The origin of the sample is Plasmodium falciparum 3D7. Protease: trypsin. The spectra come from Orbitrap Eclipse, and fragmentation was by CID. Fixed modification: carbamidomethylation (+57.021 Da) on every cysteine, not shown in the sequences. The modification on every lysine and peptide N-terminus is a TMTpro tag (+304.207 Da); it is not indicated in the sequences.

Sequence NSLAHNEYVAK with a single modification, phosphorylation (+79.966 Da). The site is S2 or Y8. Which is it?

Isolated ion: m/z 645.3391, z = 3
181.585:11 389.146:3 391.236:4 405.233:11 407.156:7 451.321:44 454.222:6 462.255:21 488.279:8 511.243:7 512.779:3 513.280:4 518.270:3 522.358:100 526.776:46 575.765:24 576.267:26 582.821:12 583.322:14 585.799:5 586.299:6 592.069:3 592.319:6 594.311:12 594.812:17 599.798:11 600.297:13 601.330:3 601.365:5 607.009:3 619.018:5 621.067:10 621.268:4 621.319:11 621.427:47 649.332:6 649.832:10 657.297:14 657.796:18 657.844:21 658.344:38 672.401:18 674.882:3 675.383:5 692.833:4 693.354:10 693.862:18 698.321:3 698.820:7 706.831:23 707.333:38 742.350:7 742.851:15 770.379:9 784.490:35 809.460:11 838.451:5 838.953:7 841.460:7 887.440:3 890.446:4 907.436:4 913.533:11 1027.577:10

For b7++ at 575.765, y7++ at 582.821 and y4 at 784.490, S2 gives a match and placement on Y8 gives none. The position is S2, as in NS(ph)LAHNEYVAK.

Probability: 0.99
Assigned peaks: 389.15 [int(NEY-H2O)]; 405.23 [b5-H3PO4++]; 407.16 [int(NEY)]; 451.32 [y1]; 454.22 [b5++]; 462.26 [b6-H3PO4++]; 488.28 [b2-H3PO4]; 511.24 [b6++]; 522.36 [y2]; 526.78 [b7-H3PO4++]; 575.77 [b7++]; 576.27 [b7++ 13C]; 582.82 [y7++]; 583.32 [y7++ 13C]; 601.37 [b3-H3PO4]; 621.43 [y3]; 657.30 [b8++]; 657.80 [b8++ 13C]; 657.84 [b9-H3PO4++]; 672.40 [b4-H3PO4]; 674.88 [y9++]; 675.38 [y9++ 13C]; 693.35 [b10-H3PO4++]; 698.32 [b9-NH3++]; 706.83 [b9++]; 707.33 [b9++ 13C]; 742.35 [b10++]; 770.38 [b4]; 784.49 [y4]; 809.46 [b5-H3PO4]; 907.44 [b5]; 913.53 [y5]; 1027.58 [y6]